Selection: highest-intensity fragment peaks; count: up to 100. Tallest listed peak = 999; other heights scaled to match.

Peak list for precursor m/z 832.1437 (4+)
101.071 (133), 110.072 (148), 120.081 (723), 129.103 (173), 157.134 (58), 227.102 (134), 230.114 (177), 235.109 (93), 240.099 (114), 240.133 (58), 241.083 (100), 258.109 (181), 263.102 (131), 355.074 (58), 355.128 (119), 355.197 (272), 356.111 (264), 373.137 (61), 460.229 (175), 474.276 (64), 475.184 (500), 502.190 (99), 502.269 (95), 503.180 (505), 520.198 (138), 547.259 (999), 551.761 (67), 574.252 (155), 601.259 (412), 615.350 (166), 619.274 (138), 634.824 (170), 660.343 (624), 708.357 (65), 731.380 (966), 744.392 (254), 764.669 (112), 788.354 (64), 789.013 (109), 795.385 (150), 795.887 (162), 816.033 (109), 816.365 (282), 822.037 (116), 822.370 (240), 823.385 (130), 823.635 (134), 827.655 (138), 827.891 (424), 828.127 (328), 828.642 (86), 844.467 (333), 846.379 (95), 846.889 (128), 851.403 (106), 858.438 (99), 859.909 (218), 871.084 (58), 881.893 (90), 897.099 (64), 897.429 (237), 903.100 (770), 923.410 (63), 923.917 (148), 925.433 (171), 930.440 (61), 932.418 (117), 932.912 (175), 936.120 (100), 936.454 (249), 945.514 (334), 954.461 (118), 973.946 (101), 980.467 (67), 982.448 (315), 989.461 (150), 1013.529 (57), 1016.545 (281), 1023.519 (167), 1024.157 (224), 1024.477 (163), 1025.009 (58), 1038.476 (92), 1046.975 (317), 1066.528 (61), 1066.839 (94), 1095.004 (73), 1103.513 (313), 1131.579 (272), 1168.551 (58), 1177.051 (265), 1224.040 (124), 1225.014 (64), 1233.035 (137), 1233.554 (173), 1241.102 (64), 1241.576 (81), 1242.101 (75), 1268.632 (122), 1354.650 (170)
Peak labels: a1 (101.071), H immonium (110.072), F immonium (120.081), internal PE (227.102), a2 (230.114), internal SF (235.109), b2-H2O (240.099), b2-NH3 (241.083), b2 (258.109), internal DF (263.102), b3-H2O (355.128), internal PEK (355.197), b3-NH3 (356.111), b3 (373.137), y4 (460.229), b4-H2O (502.190), internal PEKF (502.269), b4-NH3 (503.180), b4 (520.198), y5 (547.259), b9-H2O^2+ (551.761), b5-H2O (601.259), internal PEKFL (615.350), b5 (619.274), y12^2+ (634.824), y6 (660.343), y13^2+ (708.357), y7 (731.380), internal PEKFLE (744.392), y15^2+ (795.385), y15^2+ isotope (795.887), parent-NH3^4+ (827.891), y8 (844.467), y16-NH3^2+ (851.403), y16^2+ (859.909), y24^3+ (903.100), y17^2+ (925.433), y25^3+ (936.120), y25^3+ isotope (936.454), y9 (945.514), y18-NH3^2+ (973.946), y18^2+ (982.448), y10 (1016.545), y19^2+ (1046.975), y20-NH3^2+ (1095.004), y20^2+ (1103.513), y11 (1131.579), y21^2+ (1177.051), b21-NH3^2+ (1233.035), y22^2+ (1241.102), y12 (1268.632)
Rank 1: QEDFVPEKFLENMESSFHDATIAISNNGR
Reliability: almost certain
PTMs: none
Chemical formula: C144H217N39O50S
Matched intensity: 67%
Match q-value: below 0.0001
From protein: OmpA/MotB domain protein (Celly_3258, F0RF59)
Position in protein: 197-225
Organism: Cellulophaga lytica
Residues the ladder does not order: Q1-E2, P6-E7, N26-R29

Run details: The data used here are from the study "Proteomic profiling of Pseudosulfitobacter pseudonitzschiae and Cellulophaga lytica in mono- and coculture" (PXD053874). Species listed for the study: Cellulophaga lytica and Pseudosulfitobacter pseudonitzschiae. The sample: material: cells from agar colonies; medium: RMAR agar (1.2% agar). Protein cleavage by trypsin. The mass spectrometer used was Orbitrap Exploris 480, with HCD as the fragmentation method.